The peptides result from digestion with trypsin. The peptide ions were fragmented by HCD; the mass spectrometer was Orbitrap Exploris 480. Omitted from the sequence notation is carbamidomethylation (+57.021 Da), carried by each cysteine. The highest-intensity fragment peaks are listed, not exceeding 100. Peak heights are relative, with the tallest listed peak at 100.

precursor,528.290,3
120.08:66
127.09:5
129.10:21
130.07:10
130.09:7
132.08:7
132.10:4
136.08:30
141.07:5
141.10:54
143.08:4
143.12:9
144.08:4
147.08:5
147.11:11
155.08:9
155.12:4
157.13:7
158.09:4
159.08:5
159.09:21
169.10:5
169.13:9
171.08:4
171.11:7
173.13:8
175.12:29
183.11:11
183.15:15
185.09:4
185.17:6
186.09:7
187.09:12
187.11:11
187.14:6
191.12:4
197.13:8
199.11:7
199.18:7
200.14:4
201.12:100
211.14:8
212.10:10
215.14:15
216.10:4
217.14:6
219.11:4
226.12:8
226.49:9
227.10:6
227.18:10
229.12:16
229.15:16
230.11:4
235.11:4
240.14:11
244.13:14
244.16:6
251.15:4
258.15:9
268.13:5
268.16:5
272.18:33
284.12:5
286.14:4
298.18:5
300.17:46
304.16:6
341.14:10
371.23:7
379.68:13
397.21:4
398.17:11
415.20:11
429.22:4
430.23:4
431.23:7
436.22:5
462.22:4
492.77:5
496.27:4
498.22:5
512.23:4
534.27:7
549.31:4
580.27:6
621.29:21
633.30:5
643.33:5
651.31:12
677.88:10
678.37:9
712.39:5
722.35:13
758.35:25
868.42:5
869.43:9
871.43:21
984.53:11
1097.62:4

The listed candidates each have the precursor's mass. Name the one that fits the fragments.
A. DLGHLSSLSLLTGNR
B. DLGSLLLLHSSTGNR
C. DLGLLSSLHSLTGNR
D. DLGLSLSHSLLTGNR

Answer: B

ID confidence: firm
Marked peaks:
201.12  a2
175.12  y1
758.35  y7
621.29  y6
871.43  y8
229.12  b2
379.68  y7++
984.53  y9
677.88  y13++
258.15  a3
534.27  y5
371.23  int. LGSL
492.77  y9++
268.13  b3-H2O
436.22  y8++
549.31  y10++
286.14  b3
158.09  y1-NH3
429.22  y4-H2O
1097.62  y10